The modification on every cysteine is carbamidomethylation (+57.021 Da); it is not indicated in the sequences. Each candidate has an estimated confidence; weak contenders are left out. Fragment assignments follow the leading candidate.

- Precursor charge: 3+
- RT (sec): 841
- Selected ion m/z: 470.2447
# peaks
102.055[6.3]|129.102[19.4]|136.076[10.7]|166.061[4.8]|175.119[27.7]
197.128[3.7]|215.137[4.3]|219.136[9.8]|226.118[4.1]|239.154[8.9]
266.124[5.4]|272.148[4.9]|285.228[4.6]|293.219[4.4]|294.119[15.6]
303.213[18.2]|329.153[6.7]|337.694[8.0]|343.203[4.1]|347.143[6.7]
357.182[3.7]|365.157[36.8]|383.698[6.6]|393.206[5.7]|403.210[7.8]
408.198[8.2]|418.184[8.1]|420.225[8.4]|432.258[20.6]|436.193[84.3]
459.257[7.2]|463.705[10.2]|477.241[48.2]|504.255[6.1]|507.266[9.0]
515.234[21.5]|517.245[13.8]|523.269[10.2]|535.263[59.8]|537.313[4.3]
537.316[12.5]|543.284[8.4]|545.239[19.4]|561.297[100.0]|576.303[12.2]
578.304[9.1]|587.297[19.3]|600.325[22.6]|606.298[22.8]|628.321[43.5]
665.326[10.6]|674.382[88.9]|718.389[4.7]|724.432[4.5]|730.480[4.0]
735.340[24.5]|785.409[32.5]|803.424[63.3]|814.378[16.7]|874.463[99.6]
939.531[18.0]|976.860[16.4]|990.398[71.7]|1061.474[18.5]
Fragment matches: 561.297 y4; 874.463 y7; 674.382 y5; 436.193 b4; 803.424 y6; 535.263 b5; 365.157 b3; 785.409 y6-H2O; 175.119 y1; 735.340 b7; 606.298 b6; 432.258 y3; 545.239 b10-NH3²⁺; 303.213 y2; 294.119 b2; 517.245 b5-H2O; 578.304 a6; 507.266 a5; 543.284 y4-H2O; 408.198 a4; 418.184 b4-H2O; 337.694 y5²⁺; 347.143 b3-H2O; 102.055 Imm-E; 393.206 y6-H2O²⁺; 266.124 a2; 272.148 y4-H2O²⁺; 166.061 b1
Sequence: [Formyl]-HQAAVAELEEKR (strong, 90%)
Modified residues: formylation on the N-terminus | Chemical formula: C59H97N19O21 | Cleavages seen: 11 of 11 | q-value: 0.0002 | Precursor neutral mass: 1407.712 Da | Residues whose order the peaks leave open: none

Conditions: Origin (species): Chlamydomonas reinhardtii. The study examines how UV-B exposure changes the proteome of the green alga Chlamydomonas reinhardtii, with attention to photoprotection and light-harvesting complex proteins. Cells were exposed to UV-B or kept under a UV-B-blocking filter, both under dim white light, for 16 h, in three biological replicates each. Sample details: material: cells, membrane-enriched pellet; treatment: UV-B; time: 16 h; medium: High Salt Medium. Digestion protease: trypsin. Analysis was carried out on Q Exactive HF.